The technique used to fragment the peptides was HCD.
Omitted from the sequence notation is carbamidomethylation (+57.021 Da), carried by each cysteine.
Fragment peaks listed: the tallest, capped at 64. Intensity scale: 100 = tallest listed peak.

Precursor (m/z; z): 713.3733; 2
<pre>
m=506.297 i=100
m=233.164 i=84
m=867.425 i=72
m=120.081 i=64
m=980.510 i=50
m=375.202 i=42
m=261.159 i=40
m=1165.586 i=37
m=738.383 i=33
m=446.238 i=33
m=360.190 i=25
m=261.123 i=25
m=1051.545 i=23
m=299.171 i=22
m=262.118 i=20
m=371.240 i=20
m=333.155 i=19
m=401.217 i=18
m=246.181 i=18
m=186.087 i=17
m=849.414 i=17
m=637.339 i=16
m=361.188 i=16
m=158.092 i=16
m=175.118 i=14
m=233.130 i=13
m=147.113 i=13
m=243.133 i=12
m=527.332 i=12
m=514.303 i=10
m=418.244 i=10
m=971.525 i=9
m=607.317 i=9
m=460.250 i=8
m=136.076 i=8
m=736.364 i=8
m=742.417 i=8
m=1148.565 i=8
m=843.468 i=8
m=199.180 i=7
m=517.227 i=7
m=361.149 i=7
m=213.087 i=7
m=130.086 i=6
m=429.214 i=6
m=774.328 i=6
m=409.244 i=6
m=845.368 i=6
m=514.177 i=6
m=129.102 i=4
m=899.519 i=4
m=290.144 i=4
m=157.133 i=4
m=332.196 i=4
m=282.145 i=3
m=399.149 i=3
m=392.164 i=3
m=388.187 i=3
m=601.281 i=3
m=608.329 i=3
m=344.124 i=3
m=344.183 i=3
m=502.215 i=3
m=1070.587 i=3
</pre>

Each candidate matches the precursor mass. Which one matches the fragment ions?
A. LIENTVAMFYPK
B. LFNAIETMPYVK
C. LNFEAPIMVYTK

Answer: B, LFNAIETMPYVK. b and y ions matched to peaks: 1 for A, 13 for B and 3 for C.

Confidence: 99%
Ions assigned: 506.297 = y(4) | 233.164 = a(2) | 867.425 = y(7) | 120.081 = imm F | 980.510 = y(8) | 375.202 = b(3) | 261.159 = b(2) | 1165.586 = y(10) | 738.383 = y(6) | 446.238 = b(4) | 360.190 = internal-PYV | 261.123 = internal-PY | 1051.545 = y(9) | 299.171 = internal-NAI | 262.118 = internal-FN | 333.155 = internal-FNA | 246.181 = y(2) | 186.087 = internal-NA | 849.414 = y(7)-H2O | 637.339 = y(5) | 158.092 = internal-NA-CO | 233.130 = internal-PY-CO | 147.113 = y(1) | 243.133 = internal-IE | 418.244 = a(4) | 136.076 = imm Y | 1148.565 = y(10)-NH3 | 130.086 = y(1)-NH3 | 429.214 = b(4)-NH3 | 409.244 = y(3) | 129.102 = y(1)-H2O | 392.164 = internal-MPY | 344.183 = internal-IET